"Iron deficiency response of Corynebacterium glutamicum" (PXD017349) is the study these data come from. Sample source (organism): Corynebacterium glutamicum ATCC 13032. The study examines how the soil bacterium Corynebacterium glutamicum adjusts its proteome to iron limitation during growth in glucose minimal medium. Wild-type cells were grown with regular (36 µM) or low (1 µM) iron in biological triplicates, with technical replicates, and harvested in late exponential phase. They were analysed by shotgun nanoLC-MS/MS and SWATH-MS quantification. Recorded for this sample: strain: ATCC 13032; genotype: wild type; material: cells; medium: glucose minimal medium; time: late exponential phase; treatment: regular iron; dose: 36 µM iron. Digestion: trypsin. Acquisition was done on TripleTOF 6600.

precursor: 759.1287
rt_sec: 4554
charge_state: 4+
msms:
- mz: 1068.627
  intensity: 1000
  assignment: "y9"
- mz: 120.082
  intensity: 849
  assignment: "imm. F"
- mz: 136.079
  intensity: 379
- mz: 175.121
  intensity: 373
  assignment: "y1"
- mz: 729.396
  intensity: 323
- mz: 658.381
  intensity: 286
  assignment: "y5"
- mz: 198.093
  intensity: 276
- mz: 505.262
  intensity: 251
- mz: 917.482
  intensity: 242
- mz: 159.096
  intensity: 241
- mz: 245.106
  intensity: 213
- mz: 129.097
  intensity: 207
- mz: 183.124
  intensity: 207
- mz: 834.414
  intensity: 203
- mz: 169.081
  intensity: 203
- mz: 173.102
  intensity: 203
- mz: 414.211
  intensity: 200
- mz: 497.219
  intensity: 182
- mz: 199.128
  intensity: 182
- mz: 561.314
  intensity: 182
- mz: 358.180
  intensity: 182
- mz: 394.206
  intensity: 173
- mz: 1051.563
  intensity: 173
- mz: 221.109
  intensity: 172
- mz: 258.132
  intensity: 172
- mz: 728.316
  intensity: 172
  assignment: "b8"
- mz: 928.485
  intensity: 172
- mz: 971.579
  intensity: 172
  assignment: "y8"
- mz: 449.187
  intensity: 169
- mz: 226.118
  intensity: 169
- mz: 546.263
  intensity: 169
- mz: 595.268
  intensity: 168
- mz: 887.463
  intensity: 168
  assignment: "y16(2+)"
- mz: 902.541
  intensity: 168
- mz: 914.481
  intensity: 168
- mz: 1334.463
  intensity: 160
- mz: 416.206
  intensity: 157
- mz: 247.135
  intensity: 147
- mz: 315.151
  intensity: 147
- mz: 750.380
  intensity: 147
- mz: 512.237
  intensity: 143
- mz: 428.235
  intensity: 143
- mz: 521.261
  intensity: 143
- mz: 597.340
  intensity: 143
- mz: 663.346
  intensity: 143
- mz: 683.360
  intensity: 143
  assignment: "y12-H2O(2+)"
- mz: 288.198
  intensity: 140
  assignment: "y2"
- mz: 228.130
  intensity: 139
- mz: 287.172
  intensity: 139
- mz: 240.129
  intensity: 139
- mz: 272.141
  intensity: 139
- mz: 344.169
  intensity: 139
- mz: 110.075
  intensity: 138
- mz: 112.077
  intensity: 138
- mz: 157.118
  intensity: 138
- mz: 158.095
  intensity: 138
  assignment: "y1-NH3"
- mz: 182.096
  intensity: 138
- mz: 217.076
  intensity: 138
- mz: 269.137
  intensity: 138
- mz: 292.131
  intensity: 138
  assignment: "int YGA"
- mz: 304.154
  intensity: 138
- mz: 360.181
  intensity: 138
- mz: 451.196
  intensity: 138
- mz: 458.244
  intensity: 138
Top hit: QAADAGVDAFVAGSAVYGAEDPNKAIQELR
P(correct): 60%
Runners-up: something else [40%]
Observed mass: 3032.486 Da